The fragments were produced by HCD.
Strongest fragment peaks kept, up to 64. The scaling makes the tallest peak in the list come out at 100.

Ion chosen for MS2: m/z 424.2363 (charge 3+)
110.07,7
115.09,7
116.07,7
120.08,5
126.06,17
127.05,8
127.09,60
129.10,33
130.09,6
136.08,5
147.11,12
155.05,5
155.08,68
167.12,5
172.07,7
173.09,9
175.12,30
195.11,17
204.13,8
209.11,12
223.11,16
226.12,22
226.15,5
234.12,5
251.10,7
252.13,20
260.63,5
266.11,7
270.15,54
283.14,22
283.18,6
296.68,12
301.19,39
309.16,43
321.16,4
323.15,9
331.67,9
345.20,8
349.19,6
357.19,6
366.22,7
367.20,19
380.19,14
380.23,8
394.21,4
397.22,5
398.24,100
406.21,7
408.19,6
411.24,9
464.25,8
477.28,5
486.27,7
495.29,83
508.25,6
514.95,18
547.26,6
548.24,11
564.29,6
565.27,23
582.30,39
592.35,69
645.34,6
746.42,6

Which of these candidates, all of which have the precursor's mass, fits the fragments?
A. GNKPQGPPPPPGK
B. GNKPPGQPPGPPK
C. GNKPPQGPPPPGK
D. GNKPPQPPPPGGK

GNKPQGPPPPPGK, option A. b and y ions with a match: 13 for A, 8 for B, 10 for C and 5 for D.

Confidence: very strong
Peaks accounted for: 127.09 -> internal GP-CO, 129.10 -> y(1)-H2O, 130.09 -> y(1)-NH3, 147.11 -> y(1), 155.05 -> b(2)-NH3, 155.08 -> internal GP, 167.12 -> internal PP-CO, 172.07 -> b(2), 195.11 -> internal PP, 204.13 -> y(2), 226.12 -> internal PQ, 226.15 -> internal KP, 252.13 -> internal GPP, 283.14 -> b(3)-NH3, 283.18 -> y(3)-H2O, 296.68 -> y(6)++, 301.19 -> y(3), 331.67 -> b(7)-NH3++, 345.20 -> y(7)++, 349.19 -> internal GPPP, 380.19 -> b(4)-NH3, 397.22 -> b(4), 398.24 -> y(4), 411.24 -> internal KPQG, 486.27 -> y(10)++, 495.29 -> y(5), 508.25 -> b(5)-NH3, 564.29 -> b(6)-H2O, 565.27 -> b(6)-NH3, 582.30 -> b(6), 592.35 -> y(6), 746.42 -> y(8)